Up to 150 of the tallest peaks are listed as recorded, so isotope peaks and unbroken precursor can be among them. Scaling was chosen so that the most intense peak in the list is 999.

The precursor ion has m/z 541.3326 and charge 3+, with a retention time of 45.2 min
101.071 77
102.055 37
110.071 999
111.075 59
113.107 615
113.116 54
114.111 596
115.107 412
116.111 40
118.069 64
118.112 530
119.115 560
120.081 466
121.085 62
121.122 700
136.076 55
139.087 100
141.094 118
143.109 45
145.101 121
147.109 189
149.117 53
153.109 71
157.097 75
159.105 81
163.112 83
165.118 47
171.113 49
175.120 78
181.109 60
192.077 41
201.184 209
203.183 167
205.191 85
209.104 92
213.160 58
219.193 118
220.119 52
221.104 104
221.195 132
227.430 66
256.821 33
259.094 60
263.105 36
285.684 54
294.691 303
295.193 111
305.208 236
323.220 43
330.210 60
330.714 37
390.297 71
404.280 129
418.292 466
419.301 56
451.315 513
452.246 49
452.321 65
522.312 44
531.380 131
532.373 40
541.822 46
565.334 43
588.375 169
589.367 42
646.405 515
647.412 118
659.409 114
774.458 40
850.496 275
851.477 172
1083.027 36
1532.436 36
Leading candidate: (itraq8)-IIDFGLAHK(itraq8)
Match confidence: 65%
Runners-up: (itraq8)-LIDFGIAHK(itraq8) 30%
Leucine and isoleucine cannot be told apart here.
Neutral mass: 1620.976 Da
Peak identities for the leading candidate:
- Imm-H, 110.071
- Imm-H isotope, 111.075
- tag reporter, 113.107
- tag reporter, 113.116
- tag reporter, 114.111
- tag reporter, 115.107
- tag reporter, 116.111
- tag reporter, 118.112
- tag reporter, 119.115
- tag reporter, 121.122
- GL internal, 171.113
- AH-CO internal, 181.109
- AH internal, 209.104
- y2++, 294.691
- y2++ isotope, 295.193
- y3++, 330.210
- y3++ isotope, 330.714
- a1, 390.297
- b1, 418.292
- y1, 451.315
- y1 isotope, 452.321
- b2, 531.380
- y2, 588.375
- b3, 646.405
- b3 isotope, 647.412
- y3, 659.409
- b5, 850.496

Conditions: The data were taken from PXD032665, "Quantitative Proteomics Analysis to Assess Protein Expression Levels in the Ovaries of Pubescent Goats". Species: Capra hircus. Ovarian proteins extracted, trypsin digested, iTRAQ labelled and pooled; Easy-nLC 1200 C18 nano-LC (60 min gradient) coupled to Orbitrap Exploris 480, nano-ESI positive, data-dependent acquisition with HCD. Sample details: strain: Anhui white goat; material: ovary; itraq mix: prepubertal and pubertal ovaries. Protease for the digest: trypsin.